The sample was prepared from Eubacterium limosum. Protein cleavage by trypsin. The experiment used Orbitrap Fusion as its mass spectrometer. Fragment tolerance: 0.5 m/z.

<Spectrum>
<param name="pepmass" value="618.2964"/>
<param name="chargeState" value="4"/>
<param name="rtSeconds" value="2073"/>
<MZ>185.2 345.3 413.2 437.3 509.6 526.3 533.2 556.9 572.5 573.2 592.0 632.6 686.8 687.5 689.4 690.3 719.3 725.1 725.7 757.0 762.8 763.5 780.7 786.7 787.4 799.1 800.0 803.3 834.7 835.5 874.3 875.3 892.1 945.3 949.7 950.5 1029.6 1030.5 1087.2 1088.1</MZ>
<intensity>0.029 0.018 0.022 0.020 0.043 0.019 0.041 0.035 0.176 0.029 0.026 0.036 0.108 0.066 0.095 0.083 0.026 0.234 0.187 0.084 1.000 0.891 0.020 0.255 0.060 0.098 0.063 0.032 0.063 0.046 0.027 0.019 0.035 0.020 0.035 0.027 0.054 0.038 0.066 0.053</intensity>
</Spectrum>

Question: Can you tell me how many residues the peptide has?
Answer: Number of residues: 21.

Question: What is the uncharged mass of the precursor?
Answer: The value is 2469.156 Da, the product of (m/z − 1.00728) and 4.

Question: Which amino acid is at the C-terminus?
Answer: The residue is lysine (K).

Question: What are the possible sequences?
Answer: IAIDC(cam)DDAAFDFKDAIYEHLK, 0.99

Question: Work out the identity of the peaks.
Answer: 185.2 (b2); 413.2 (b4); 437.3 (y7^2); 526.3 (y4); 573.2 (b5); 632.6 (y10^2); 686.8 (y17^3); 689.4 (y5); 725.1 (y18^3); 757.0 (y19-18^3 or y19-17^3); 762.8 (y19^3); 763.5 (y12^2); 786.7 (y20^3); 799.1 (y13^2); 803.3 (b7); 874.3 (b8); 875.3 (b8+i); 945.3 (b9); 949.7 (y16^2); 1029.6 (y17^2); 1087.2 (y18^2)

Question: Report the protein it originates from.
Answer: Ribose-5-phosphate isomerase (B2M23_01950, A0AAC9QRL3), residues 3 to 23.